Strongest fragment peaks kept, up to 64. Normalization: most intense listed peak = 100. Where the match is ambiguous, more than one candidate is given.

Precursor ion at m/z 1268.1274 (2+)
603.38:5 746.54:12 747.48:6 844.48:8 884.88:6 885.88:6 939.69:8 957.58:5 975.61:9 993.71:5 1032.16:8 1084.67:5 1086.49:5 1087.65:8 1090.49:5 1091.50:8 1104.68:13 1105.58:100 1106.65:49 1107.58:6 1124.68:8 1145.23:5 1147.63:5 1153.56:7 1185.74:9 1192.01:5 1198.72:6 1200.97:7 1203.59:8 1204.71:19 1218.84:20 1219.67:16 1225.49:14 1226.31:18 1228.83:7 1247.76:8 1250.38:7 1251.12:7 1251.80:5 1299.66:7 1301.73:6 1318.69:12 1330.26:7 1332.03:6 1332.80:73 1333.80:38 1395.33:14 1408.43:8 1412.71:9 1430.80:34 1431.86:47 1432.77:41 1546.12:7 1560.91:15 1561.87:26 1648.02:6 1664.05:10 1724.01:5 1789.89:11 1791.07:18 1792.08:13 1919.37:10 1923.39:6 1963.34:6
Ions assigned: 1105.58 (y11), 1218.84 (y12 +L), 1332.80 (y13 +N), 1431.86 (y14 +V), 1560.91 (y15 +E), 975.61 (b9), 1104.68 (b10 +E), 1203.59 (b11 +V), 1430.80 (b13 +NL), 957.58 (b9-H2O), 1086.49 (b10-H2O), 1185.74 (b11-H2O), 1299.66 (b12-H2O), 1412.71 (b13-H2O), 746.54 (y8 or b7), 1789.89 (y17 or b16), 1106.65 (y11 M+1), 1219.67 (y12 M+1), 1333.80 (y13 M+1), 1432.77 (y14 M+1)
Interpretation: IELSSSEQTEVNLPYVTADASGPK (good)
PTMs: none | Molecular formula: C109H175N27O42 | Intensity explained: 58% | Bond coverage: 5 of 23 | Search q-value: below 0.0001 | Precursor neutral mass: 2534.240 Da

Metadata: Enzymatic digestion was performed using trypsin. Fragments were measured at unit resolution, so match them within 0.5 m/z.